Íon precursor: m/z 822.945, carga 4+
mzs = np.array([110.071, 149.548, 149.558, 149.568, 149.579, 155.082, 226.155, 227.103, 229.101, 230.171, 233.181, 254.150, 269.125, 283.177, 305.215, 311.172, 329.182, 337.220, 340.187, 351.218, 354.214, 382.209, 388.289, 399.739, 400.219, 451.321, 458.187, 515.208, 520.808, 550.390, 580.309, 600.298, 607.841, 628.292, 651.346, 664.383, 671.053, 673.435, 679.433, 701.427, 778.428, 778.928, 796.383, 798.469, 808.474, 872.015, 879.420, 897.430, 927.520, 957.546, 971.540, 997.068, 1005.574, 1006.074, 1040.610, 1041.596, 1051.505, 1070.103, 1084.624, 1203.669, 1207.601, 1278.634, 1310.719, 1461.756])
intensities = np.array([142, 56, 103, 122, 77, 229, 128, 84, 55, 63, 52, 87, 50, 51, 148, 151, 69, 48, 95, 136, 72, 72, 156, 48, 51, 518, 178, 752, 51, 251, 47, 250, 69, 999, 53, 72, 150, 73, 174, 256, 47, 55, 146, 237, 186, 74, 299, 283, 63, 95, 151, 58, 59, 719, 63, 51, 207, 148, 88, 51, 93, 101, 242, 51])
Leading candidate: [Acetyl]-MFHGIPATPGVGAPGNK[TMTpro]PELYEEVK[TMTpro]
Confidence: 99%
Modified residues: acetylation on the N-terminus, a TMTpro tag on K17 and a TMTpro tag on K25 | Molecular formula: C138[13C]14H236N32[15N]4O42S | Matched intensity: 77% | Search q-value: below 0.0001
Labelled peaks: {"628.292": "b5", "515.208": "b4", "1006.074": "y12^2", "451.321": "y1", "879.420": "b8-H2O", "897.430": "b8", "701.427": "int. PGNK[TMTpro]", "550.390": "y2", "600.298": "a5", "1310.719": "y8", "155.082": "int. PG", "1051.505": "b10", "808.474": "y4", "458.187": "b3", "679.433": "y3", "971.540": "y5", "311.172": "int. PGVG", "671.053": "y12^3", "305.215": "intact tag", "1070.103": "y14^2", "796.383": "b7", "110.071": "H immonium", "1278.634": "b13", "340.187": "int. PEL", "957.546": "y11^2", "1207.601": "b12", "1084.624": "y6", "254.150": "int. PGV", "227.103": "int. PE", "872.015": "y9^2", "382.209": "int. PGVGA", "927.520": "int. PGNK[TMTpro]PE", "997.068": "y12-H2O^2", "1041.596": "y13^2", "269.125": "int. PGN"}

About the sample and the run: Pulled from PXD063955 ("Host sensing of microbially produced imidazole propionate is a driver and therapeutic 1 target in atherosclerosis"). Taxonomy: Mus musculus. The digest was prepared with trypsin. Tandem mass spectra were obtained on Orbitrap Fusion by means of HCD fragmentation.